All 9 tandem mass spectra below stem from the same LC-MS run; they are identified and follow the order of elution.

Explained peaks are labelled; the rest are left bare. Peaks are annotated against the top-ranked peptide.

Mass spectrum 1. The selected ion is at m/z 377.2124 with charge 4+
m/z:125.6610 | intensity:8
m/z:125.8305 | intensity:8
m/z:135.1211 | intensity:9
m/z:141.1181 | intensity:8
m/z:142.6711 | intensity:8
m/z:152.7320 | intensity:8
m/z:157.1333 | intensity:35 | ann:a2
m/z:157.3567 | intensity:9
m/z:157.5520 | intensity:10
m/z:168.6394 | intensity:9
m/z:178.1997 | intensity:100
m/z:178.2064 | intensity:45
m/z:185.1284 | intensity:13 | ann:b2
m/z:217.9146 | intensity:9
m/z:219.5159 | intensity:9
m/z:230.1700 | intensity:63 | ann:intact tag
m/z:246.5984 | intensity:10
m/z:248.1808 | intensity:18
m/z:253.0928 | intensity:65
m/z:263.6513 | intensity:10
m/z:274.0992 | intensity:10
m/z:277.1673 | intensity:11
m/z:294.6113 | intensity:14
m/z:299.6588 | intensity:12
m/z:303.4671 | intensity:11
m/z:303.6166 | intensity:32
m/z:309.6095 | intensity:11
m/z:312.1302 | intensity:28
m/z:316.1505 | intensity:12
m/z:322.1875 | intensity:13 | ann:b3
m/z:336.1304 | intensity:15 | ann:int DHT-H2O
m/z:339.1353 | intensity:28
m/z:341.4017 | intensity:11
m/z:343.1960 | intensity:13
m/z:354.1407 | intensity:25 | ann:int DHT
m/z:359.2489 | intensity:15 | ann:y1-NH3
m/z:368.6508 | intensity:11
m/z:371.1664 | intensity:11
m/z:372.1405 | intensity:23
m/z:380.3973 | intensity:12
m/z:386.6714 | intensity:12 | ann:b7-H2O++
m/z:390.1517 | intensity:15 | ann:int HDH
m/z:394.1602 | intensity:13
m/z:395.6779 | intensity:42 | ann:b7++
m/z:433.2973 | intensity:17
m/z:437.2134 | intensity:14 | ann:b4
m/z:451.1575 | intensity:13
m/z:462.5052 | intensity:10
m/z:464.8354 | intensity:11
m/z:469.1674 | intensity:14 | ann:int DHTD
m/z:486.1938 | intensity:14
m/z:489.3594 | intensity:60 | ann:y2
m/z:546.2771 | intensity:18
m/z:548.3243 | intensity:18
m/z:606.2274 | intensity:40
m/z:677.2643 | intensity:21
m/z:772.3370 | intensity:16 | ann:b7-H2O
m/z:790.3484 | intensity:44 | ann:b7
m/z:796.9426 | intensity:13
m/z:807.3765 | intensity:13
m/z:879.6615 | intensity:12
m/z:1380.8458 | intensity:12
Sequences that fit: {"LAHDHTDQVIK[TMT6plex]": "98%"}
Modifications: a TMT 6/10/11-plex tag on K11 | Chemical formula: C63[13C]4H109N18[15N]O20 | Matched intensity: 33% | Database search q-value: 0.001

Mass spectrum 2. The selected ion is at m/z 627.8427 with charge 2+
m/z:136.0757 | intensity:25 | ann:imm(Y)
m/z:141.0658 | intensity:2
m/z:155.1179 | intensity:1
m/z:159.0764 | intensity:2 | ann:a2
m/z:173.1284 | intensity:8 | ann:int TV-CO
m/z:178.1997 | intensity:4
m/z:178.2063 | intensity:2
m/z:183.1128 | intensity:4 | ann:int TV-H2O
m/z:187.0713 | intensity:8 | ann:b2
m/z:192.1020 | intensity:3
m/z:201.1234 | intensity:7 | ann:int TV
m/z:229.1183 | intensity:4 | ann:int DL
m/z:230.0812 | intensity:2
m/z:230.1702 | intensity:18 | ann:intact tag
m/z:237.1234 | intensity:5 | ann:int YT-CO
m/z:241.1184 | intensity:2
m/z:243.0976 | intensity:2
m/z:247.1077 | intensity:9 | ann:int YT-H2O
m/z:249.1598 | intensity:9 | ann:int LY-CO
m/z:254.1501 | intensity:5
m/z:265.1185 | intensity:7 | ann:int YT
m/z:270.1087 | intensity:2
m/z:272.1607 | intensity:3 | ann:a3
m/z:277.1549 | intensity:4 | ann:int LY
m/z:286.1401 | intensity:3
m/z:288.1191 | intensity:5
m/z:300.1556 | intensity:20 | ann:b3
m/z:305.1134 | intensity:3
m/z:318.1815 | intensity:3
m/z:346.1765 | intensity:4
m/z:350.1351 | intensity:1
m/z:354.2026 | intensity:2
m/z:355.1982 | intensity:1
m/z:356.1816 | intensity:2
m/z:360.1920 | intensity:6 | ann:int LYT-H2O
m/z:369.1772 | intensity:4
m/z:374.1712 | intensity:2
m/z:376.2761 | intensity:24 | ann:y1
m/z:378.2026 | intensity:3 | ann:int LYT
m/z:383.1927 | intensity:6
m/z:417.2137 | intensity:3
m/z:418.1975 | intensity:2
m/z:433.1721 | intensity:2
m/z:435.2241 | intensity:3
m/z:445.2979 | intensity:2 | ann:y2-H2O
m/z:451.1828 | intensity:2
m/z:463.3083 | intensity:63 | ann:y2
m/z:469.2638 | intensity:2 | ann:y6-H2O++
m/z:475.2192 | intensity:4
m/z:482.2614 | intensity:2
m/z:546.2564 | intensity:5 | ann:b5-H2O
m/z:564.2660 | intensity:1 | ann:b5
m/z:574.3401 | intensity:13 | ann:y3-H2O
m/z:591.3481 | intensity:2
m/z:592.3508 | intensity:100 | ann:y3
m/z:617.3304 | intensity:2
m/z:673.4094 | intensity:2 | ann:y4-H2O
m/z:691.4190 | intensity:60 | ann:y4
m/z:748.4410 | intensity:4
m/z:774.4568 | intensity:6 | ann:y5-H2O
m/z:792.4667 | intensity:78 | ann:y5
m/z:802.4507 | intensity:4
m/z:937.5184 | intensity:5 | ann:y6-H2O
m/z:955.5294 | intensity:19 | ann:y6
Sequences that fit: {"ADLYTVESK[TMT6plex]": "99%"}
Modifications: a TMT 6/10/11-plex tag on K9 | Chemical formula: C53[13C]4H92N11[15N]O19 | Matched intensity: 85% | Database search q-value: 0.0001 | Protein's organism: Mus musculus

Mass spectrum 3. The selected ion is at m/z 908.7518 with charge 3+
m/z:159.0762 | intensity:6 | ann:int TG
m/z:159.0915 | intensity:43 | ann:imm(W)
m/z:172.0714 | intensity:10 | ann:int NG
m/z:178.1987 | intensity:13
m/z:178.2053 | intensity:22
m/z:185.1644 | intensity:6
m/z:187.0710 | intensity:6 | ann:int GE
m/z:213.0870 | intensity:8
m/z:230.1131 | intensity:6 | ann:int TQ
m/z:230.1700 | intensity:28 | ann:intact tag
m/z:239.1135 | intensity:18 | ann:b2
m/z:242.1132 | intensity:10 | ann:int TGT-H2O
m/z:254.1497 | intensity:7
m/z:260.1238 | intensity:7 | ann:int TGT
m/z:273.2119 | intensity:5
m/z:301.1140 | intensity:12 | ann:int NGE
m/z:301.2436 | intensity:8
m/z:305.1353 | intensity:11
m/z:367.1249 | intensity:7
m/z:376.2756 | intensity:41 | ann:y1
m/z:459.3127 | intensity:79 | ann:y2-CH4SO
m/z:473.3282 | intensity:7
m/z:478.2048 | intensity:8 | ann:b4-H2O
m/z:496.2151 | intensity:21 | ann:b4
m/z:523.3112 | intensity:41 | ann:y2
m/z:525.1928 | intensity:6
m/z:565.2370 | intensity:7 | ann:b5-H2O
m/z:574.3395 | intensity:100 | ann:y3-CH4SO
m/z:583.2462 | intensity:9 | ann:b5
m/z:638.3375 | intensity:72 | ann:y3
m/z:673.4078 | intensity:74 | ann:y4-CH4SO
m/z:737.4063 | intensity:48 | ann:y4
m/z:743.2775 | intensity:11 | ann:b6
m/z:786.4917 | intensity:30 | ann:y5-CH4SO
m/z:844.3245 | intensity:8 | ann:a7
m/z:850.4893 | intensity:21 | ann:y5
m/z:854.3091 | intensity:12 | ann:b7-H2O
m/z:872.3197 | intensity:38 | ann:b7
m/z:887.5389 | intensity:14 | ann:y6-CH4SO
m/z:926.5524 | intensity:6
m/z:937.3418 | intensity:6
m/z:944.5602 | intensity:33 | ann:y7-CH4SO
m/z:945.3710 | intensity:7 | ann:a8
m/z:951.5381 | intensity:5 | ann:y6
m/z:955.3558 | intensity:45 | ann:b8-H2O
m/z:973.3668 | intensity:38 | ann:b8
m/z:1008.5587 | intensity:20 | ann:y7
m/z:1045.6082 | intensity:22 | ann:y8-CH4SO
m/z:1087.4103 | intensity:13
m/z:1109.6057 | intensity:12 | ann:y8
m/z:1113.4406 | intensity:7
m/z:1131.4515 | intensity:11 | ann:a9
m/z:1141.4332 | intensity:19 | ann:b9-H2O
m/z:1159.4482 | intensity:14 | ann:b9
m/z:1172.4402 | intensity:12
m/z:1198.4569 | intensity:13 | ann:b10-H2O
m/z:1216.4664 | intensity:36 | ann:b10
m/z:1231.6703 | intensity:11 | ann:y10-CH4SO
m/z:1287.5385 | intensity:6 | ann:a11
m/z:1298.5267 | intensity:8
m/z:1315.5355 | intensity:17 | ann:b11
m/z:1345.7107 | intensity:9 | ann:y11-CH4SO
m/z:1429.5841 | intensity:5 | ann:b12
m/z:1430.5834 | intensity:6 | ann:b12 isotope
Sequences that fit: {"HTQESC[Carbamidomethyl]ETWGVNGETGTLVDM[Oxidation]K[TMT6plex]": "99%"}
Modifications: carbamidomethylation on C6, oxidation on M21 and a TMT 6/10/11-plex tag on K22 | Chemical formula: C110[13C]4H179N30[15N]O42S2 | Matched intensity: 88% | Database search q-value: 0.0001 | Protein's organism: Mus musculus

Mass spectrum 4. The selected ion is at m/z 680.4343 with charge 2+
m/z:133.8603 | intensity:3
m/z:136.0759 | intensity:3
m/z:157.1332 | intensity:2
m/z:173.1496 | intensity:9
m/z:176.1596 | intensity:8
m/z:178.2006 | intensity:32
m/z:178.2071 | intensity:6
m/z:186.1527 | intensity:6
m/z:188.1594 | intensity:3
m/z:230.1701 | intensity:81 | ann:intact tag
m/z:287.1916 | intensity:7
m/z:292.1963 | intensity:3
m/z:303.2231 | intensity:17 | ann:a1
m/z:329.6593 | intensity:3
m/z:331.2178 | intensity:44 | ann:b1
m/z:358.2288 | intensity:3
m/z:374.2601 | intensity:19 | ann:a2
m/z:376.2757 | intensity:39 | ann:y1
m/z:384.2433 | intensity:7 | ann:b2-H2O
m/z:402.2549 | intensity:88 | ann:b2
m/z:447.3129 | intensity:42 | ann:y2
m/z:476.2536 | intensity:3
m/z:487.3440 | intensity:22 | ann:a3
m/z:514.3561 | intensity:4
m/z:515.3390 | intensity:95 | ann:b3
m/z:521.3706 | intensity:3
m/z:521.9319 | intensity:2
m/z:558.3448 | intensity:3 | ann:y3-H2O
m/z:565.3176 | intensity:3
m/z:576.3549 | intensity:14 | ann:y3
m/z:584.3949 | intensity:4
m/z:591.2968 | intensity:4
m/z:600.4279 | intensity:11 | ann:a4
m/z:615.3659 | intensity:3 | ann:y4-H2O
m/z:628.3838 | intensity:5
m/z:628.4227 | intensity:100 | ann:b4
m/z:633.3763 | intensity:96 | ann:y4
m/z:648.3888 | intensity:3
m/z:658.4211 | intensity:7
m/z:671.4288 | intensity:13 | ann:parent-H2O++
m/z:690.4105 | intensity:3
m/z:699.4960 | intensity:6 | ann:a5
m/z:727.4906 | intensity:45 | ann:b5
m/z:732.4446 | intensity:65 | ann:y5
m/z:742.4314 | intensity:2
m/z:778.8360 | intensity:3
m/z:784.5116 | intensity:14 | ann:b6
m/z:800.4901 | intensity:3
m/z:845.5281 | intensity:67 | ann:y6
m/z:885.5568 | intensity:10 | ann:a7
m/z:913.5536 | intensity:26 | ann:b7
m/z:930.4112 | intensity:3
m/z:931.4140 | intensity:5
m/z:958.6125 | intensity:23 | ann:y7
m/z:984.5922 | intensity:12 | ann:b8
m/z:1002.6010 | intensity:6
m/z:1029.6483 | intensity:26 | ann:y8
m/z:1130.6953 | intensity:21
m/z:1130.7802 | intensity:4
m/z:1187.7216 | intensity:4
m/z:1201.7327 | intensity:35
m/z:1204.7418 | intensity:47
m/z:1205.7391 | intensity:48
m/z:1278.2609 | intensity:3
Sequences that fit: {"[TMT6plex]-TAILVGEAK[TMT6plex]": "99%"}
Modifications: a TMT 6/10/11-plex tag on the N-terminus and a TMT 6/10/11-plex tag on K9 | Chemical formula: C56[13C]8H112N12[15N]2O17 | Matched intensity: 76% | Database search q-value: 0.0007 | Protein's organism: Mus musculus

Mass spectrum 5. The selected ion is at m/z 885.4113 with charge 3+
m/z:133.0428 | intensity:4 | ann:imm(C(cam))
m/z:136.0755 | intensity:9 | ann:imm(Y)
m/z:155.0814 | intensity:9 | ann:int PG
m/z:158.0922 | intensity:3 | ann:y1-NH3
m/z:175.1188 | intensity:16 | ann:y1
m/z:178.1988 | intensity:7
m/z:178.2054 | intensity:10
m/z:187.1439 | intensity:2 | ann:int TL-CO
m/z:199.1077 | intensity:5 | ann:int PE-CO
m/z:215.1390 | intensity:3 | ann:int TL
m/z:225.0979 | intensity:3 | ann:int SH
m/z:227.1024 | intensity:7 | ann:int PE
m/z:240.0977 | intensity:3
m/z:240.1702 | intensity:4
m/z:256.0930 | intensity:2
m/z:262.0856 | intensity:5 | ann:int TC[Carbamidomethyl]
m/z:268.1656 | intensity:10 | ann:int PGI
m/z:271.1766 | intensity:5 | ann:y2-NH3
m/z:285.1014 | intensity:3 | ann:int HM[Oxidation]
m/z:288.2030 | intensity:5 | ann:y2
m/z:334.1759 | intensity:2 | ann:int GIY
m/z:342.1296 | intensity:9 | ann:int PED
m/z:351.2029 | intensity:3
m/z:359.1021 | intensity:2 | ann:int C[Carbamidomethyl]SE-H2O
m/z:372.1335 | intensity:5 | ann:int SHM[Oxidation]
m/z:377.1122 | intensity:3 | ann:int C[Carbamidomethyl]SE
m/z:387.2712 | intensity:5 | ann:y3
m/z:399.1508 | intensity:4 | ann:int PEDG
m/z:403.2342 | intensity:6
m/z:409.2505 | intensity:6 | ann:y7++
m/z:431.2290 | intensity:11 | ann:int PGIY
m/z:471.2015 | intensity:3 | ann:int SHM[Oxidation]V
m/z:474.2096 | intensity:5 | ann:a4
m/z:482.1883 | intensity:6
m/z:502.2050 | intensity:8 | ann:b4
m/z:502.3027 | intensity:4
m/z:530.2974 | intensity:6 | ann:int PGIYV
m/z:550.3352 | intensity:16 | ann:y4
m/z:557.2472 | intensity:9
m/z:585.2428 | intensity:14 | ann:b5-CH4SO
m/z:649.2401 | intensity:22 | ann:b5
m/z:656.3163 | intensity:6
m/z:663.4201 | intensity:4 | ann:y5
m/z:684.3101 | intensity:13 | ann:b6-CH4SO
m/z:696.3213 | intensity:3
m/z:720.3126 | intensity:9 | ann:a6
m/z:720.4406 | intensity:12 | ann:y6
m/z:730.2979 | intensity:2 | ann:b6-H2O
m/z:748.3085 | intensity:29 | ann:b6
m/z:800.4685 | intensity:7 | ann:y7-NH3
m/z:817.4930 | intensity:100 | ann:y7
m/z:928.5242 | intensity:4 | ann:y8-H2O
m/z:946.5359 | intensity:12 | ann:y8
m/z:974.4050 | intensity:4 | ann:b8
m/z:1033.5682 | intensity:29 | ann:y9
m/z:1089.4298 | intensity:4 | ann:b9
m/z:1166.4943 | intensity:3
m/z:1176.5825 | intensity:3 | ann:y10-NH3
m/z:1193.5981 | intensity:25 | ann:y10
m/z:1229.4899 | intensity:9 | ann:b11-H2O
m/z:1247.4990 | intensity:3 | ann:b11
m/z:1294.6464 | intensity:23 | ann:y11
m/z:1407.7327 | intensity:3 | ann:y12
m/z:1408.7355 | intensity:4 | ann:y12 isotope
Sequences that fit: {"YNSHM[Oxidation]VPEDGTLTC[Carbamidomethyl]SEPGIYVLR": "99%"}
Modifications: oxidation on M5 and carbamidomethylation on C14 | Chemical formula: C114H176N30O39S2 | Matched intensity: 89% | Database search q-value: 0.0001 | Protein's organism: Mus musculus

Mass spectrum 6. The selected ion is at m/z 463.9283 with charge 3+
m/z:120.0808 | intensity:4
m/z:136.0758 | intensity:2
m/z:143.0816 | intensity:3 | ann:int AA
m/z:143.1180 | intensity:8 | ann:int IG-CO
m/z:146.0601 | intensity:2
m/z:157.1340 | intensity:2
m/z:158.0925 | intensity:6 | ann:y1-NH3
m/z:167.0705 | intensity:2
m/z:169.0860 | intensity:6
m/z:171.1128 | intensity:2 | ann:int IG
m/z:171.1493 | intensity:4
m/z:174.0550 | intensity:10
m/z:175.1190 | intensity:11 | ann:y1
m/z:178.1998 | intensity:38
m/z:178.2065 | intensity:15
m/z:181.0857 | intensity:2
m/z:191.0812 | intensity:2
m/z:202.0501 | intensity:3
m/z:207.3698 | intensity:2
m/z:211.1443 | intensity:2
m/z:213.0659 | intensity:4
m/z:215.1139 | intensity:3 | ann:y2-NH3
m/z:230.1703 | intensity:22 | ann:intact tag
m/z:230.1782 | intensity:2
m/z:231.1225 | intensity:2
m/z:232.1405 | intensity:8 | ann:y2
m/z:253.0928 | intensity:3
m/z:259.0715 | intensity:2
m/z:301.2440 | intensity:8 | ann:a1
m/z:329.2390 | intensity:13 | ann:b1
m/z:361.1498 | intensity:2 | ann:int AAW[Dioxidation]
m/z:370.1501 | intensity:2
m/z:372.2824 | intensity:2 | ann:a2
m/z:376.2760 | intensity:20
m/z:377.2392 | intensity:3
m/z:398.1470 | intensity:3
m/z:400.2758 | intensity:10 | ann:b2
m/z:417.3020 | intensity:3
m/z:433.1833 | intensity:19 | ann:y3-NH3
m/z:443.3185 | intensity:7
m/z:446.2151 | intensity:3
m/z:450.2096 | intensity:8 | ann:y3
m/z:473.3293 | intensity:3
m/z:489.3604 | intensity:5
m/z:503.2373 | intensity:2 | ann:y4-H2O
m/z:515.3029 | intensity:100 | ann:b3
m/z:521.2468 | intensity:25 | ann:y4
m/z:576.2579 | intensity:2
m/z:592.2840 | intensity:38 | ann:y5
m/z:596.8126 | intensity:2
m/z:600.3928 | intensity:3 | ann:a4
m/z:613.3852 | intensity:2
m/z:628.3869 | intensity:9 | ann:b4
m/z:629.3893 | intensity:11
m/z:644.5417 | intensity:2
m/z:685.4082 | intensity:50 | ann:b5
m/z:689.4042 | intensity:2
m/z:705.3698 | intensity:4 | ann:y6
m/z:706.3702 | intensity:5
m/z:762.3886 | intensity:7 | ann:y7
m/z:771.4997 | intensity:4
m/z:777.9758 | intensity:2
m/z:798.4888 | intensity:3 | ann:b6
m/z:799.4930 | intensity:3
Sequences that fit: {"[TMT6plex]-VADIGLAAW[Dioxidation]GR": "90%"}
Modifications: a TMT 6/10/11-plex tag on the N-terminus and dioxidation on W9 | Chemical formula: C59[13C]4H101N16[15N]O18 | Matched intensity: 66% | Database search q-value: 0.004

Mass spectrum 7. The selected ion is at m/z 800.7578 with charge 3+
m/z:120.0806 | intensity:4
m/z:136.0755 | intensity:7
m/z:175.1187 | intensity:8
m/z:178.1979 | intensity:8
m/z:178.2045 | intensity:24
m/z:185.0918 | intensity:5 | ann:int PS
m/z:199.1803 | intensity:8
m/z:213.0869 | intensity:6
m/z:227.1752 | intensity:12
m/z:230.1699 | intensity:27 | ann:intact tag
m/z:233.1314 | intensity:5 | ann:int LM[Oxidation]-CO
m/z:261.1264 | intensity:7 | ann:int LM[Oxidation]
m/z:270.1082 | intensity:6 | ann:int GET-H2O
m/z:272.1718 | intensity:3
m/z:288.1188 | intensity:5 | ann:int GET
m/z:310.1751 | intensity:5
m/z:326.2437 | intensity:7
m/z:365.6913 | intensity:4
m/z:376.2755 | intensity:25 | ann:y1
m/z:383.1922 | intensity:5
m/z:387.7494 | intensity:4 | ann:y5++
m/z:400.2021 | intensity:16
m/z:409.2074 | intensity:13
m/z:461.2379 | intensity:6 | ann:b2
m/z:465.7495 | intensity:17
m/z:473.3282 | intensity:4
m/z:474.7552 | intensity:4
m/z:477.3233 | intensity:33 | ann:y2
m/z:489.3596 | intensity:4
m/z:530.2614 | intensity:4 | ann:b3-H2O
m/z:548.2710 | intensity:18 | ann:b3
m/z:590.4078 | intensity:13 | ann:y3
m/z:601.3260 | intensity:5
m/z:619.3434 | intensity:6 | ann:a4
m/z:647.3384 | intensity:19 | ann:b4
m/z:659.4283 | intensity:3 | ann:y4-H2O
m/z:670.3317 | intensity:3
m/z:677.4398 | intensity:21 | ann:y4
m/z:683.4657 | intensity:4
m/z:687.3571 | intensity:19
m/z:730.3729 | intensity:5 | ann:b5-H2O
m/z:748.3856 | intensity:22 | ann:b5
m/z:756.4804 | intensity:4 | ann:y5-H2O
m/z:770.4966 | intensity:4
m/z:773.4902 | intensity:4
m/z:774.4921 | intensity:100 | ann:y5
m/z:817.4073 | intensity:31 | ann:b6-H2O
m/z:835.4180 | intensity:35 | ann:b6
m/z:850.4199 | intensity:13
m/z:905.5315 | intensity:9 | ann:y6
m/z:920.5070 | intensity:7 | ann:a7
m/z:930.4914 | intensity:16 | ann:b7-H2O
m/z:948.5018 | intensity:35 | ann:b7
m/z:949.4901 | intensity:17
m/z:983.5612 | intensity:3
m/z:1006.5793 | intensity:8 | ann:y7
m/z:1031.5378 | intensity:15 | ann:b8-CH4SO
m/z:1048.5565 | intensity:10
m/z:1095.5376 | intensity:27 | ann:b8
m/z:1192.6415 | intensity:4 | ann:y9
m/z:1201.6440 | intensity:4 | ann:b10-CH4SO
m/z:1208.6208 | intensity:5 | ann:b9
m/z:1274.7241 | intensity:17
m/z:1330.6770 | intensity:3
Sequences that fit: {"[TMT6plex]-AC[Carbamidomethyl]SVTSLM[Oxidation]LGETMPSITK[TMT6plex]": "99%"}
Modifications: a TMT 6/10/11-plex tag on the N-terminus, carbamidomethylation on C2, oxidation on M8 and a TMT 6/10/11-plex tag on K18 | Chemical formula: C96[13C]8H180N22[15N]2O33S3 | Matched intensity: 67% | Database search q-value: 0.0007 | Protein's organism: Mus musculus

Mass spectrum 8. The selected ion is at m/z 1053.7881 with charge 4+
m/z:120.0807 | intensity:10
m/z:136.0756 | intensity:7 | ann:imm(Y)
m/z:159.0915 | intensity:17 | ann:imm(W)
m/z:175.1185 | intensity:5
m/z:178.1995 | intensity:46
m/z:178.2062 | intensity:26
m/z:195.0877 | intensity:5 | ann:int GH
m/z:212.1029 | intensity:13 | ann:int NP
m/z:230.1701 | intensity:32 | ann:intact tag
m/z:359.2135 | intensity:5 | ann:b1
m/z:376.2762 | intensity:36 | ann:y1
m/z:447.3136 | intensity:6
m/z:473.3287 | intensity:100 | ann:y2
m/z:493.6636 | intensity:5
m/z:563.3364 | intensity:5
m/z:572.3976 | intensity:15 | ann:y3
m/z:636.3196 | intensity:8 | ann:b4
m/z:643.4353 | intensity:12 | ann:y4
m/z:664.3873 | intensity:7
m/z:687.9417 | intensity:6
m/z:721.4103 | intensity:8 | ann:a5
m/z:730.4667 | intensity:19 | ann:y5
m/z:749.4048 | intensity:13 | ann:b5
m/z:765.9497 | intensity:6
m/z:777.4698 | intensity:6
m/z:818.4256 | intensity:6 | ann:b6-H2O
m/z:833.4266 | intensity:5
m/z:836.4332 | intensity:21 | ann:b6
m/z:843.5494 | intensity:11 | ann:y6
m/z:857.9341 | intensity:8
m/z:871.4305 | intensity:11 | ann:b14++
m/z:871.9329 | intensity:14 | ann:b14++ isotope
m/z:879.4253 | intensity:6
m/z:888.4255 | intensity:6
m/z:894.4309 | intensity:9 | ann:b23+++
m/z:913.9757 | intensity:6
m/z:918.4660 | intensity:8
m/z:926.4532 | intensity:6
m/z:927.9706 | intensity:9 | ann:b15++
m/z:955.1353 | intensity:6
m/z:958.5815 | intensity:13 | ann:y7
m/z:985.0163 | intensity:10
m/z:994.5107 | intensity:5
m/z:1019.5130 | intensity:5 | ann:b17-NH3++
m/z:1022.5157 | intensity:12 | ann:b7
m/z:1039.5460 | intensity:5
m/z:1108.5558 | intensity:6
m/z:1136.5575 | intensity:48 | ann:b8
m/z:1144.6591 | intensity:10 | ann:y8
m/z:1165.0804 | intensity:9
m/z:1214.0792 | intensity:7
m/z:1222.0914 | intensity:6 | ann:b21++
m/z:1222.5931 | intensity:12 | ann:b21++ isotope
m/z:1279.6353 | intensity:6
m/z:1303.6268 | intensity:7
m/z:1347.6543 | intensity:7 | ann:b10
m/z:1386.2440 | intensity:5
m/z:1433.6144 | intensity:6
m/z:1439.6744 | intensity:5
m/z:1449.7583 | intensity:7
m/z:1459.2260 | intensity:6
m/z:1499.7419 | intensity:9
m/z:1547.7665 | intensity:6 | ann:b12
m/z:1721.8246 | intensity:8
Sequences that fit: {"[TMT6plex]-EGYGLSWNPNLSGHLLSASDDHTIC[Carbamidomethyl]LWDISAVPK[TMT6plex] picked at isotope +1": "99%"}
Modifications: a TMT 6/10/11-plex tag on the N-terminus, carbamidomethylation on C25 and a TMT 6/10/11-plex tag on K34 | Chemical formula: C183[13C]8H290N46[15N]2O57S | Matched intensity: 64% | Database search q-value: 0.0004 | Protein's organism: Mus musculus

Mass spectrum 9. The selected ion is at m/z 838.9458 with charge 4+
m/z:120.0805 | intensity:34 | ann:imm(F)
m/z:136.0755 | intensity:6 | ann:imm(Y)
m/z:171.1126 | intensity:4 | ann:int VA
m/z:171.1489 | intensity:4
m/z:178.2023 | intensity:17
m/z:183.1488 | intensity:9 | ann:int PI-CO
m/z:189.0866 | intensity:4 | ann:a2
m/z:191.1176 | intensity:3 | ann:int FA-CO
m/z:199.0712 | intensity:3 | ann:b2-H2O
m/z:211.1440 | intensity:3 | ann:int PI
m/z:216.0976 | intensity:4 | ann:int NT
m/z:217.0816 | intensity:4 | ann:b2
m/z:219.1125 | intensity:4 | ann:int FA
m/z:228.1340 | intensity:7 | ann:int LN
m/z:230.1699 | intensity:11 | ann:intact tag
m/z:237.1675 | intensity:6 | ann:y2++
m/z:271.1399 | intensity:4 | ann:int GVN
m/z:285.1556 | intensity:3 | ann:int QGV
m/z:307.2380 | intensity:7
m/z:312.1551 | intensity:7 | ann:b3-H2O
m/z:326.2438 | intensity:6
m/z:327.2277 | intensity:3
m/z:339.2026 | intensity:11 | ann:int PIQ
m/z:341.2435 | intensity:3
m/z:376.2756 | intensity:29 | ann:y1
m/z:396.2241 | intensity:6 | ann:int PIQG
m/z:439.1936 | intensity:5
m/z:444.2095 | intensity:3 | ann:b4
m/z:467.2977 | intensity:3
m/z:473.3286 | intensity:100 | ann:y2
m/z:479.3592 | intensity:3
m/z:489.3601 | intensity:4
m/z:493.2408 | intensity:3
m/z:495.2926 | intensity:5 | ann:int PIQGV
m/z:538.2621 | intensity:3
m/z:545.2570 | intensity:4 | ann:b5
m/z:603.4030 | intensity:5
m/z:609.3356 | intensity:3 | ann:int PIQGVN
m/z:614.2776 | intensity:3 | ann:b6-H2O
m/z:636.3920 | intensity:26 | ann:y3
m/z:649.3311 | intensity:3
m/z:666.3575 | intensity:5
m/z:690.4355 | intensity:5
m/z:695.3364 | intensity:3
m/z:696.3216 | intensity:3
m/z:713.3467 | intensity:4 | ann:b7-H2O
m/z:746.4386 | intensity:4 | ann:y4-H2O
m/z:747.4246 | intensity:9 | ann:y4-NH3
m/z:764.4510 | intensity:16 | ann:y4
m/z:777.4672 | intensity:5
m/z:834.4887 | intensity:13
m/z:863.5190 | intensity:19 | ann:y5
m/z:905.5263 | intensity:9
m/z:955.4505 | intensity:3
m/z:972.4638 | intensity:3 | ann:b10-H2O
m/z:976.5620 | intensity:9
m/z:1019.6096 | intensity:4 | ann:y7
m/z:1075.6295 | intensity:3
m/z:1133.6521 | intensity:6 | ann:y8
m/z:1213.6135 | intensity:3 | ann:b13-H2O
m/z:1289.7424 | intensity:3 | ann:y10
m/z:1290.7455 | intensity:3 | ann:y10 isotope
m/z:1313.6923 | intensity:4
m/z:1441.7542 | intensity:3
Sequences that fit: {"DTLNTSVATSIAGFFAEPIQGVNGVVQYPK[TMT6plex]": "90%"}
Modifications: a TMT 6/10/11-plex tag on K30 | Chemical formula: C149[13C]4H239N36[15N]O47 | Matched intensity: 74% | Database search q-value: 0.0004 | Protein's organism: Mus musculus

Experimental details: The sample material stems from Mus musculus. Experimental condition: run type: fraction series; material: liver; genotype: Hlcs floxed; time: 24 h fasted; tmt mix: eGFP-injected control and iCre-injected Hlcs liver knockout; fraction: 9. Peptides were generated by digestion with trypsin. MS instrument: Orbitrap Fusion Lumos | fragmentation: HCD.